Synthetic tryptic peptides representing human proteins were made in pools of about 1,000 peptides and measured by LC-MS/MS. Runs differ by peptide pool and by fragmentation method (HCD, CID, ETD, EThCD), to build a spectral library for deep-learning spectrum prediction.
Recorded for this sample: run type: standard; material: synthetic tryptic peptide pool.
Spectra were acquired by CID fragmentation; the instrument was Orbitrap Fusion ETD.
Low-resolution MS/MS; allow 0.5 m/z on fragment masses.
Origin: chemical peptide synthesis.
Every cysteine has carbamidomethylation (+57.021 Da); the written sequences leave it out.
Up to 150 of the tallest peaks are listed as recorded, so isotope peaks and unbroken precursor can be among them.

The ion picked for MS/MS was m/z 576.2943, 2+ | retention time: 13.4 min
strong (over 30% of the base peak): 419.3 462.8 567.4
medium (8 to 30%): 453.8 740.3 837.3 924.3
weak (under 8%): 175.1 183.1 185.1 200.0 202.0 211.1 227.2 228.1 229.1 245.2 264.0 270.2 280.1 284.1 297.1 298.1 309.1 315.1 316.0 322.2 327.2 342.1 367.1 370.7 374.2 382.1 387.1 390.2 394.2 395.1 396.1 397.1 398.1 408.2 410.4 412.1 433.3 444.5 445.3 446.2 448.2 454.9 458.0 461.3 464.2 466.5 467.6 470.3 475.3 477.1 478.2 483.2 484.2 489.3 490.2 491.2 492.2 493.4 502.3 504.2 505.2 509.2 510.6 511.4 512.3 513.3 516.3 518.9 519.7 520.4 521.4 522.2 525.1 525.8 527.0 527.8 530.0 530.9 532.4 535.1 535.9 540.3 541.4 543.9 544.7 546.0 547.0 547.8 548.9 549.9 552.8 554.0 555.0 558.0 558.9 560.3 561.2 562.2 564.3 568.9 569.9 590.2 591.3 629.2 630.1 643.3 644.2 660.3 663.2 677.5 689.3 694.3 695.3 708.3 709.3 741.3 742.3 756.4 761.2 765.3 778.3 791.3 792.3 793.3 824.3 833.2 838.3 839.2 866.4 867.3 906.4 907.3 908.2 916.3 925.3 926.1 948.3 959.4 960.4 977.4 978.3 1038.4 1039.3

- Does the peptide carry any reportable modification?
  The answer is no.

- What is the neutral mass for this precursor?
  It is 1150.574 Da, since (m/z − 1.00728) × 2 gives that value.

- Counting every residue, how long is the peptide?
  11 residues long.

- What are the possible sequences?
    INSPPPGDQAR (99%)

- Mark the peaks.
  643.3 → y6
740.3 → y7
370.7 → y7(2+)
837.3 → y8
419.3 → y8(2+)
924.3 → y9
462.8 → y9(2+)
519.7 → y10(2+)
315.1 → b3
453.8 → y9-H2O(2+)
567.4 → p-H2O(2+)
644.2 → y6 iso1
741.3 → y7 iso1
838.3 → y8 iso1
925.3 → y9 iso1

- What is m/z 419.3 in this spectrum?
  m/z 419.3 is y8(2+): the last 8 residues (PPPGDQAR), charge 2+.